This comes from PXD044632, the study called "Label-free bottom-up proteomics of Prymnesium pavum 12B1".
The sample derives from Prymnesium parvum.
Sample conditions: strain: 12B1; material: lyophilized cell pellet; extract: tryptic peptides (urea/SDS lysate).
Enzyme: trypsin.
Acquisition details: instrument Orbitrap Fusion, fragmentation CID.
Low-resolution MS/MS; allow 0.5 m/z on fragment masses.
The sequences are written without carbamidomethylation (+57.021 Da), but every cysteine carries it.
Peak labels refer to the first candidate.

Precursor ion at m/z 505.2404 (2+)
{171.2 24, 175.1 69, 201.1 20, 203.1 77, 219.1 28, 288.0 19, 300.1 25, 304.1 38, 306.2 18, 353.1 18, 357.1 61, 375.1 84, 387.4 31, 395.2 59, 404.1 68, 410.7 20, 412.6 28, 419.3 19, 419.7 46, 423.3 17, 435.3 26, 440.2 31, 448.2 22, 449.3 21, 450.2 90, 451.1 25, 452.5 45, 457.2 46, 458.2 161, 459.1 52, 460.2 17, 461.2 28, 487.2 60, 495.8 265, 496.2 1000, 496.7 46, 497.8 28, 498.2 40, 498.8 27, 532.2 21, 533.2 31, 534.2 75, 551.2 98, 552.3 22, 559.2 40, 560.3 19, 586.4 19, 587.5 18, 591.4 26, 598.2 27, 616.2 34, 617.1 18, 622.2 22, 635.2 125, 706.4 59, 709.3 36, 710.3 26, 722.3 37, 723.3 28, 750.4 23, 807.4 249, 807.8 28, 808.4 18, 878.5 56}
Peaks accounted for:
306.2	y2 +MR
419.3	y3 +L
534.2	y4 +D
635.2	y5 +T
706.4	y6 +A
807.4	y7 +T
878.5	y8 +A
203.1	b2 +MA
304.1	b3 +T
375.1	b4 +A
357.1	b4-H2O
458.2	b5-H2O
448.2	a5
496.2	precursor-H2O++
459.1	b5-H2O 13C
Interpretation: MATATDLMR - 99%
Chemical formula: C40H72N12O14S2
Calculated monoisotopic mass: 1008.4732 Da
Mass error: -6.9 ppm
Share of listed intensity explained: 53%
From protein: Calmodulin (AB1Y20_001329, A0AB34KD48)
Order not shown by the fragments: M8-R9